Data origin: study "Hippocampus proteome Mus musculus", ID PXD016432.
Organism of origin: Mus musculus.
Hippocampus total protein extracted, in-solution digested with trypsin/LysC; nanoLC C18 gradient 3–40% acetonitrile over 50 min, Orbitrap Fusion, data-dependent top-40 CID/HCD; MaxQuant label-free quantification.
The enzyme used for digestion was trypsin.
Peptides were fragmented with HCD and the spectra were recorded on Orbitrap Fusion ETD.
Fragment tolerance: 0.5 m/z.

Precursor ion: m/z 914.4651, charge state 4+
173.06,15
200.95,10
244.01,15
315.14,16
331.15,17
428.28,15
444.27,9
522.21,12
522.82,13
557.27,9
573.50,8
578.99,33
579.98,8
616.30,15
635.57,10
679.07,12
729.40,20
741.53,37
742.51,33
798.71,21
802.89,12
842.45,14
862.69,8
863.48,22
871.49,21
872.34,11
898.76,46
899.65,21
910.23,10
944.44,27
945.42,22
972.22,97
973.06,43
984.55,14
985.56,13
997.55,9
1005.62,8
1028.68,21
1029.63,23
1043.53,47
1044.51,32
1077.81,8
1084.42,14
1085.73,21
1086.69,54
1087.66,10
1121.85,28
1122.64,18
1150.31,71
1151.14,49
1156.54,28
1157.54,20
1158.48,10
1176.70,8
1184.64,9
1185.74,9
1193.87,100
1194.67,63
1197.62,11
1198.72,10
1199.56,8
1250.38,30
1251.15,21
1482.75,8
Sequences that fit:
* [Carbamyl]-EAALKESGDVLLSGADIFAELGEVISGAKPAHC[Carbamidomethyl]EK (confidence 85%)
Mods: carbamylation on the N-terminus and carbamidomethylation on C33
Mass error: +1.8 ppm
Intensity explained: 56%
Bond coverage: 21 of 34
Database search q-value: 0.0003
Protein: Ketimine reductase mu-crystallin (Crym, O54983)
Observed mass: 3653.831 Da
Fragment matches: 173.06 [b1] | 244.01 [b2] | 315.14 [b3] | 428.28 [b4] | 522.21 [b10++] | 573.50 [y4] | 578.99 [b11++] | 635.57 [b12++] | 679.07 [b13++] | 741.53 [y6] | 798.71 [y15++] | 862.69 [y16++] | 898.76 [y17++] | 910.23 [precursor-H2O++++] | 944.44 [b9] | 972.22 [y18++] | 997.55 [y9] | 1028.68 [y19++] | 1043.53 [b10] | 1044.51 [b10 iso1] | 1084.42 [y10] | 1121.85 [y21++] | 1150.31 [y22++] | 1156.54 [b11] | 1157.54 [b11 iso1] | 1184.64 [y23-H2O++] | 1193.87 [y23++] | 1197.62 [y11] | 1198.72 [y11 iso1] | 1250.38 [y24++] | 1482.75 [y14]